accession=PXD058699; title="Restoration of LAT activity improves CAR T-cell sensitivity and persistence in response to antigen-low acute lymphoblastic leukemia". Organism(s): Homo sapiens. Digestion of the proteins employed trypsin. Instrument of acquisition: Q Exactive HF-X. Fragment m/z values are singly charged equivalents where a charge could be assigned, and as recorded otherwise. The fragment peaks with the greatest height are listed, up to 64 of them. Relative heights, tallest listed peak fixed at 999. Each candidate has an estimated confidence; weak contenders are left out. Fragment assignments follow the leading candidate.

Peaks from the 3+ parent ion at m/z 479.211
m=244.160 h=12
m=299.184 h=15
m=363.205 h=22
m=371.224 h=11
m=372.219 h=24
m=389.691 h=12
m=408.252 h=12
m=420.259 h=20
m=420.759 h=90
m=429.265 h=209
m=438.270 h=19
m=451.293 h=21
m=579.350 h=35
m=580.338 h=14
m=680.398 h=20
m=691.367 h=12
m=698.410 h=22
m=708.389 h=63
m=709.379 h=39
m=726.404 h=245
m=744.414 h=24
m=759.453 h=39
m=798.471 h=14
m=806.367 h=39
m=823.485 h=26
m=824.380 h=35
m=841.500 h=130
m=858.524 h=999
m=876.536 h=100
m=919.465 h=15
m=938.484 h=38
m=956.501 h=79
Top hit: none found
Observed mass: 1434.611 Da